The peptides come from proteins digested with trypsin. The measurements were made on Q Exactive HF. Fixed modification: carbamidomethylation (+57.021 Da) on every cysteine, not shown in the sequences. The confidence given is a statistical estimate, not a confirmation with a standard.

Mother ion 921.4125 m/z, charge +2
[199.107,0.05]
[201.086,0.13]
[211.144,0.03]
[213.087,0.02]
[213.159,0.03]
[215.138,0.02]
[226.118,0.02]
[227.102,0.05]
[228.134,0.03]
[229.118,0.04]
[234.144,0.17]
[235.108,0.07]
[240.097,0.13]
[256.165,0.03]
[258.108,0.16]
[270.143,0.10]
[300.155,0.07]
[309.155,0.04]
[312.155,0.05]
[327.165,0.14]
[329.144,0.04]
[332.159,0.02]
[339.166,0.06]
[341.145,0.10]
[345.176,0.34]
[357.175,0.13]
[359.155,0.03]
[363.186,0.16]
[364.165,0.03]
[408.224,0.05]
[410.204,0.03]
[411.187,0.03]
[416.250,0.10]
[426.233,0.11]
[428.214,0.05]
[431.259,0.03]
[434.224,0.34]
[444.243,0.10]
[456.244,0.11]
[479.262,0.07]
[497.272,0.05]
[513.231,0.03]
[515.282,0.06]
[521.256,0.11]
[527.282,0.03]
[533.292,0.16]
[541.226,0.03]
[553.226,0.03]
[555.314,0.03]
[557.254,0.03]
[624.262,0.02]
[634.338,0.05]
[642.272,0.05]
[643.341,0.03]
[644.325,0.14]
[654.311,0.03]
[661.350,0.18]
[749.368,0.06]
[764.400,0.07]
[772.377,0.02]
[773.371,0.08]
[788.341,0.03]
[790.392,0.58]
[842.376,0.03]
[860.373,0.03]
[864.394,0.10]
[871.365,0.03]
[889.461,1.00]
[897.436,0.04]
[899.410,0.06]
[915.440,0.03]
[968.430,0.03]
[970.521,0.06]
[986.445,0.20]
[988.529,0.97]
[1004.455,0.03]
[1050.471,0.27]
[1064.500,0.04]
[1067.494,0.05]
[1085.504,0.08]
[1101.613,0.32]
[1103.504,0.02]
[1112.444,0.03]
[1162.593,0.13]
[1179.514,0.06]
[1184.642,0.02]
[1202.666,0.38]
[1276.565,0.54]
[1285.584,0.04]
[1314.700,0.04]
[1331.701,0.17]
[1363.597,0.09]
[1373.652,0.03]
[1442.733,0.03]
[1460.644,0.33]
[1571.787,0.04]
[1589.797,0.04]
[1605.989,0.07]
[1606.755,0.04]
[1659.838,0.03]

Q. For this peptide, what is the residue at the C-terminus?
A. The residue is lysine (K).

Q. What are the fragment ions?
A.
* 235.108 = b2
* 364.165 = b3-H2O
* 434.224 = y4
* 521.256 = y5
* 634.338 = y6
* 749.368 = y7
* 864.394 = y8
* 1050.471 = y9
* 1179.514 = y10
* 1276.565 = y11
* 1363.597 = y12
* 1460.644 = y13

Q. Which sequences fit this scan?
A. FSFPSPEWDDISESAK
How sure: 0.98
Probable co-eluting peptide: STVGVAEESGSVAEQETLVVEQVAESK/3 at m/z 921.46, with y2 234.144, b4 345.176, y3 363.186, b5 444.243, b6 515.282, y5 533.292, b7 644.325, y6 661.350, b8 773.371, y7 790.392, y8 889.461, y9 988.529, b11 1004.455, y10 1101.613, y11 1202.666, y12 1331.701, y15 1659.838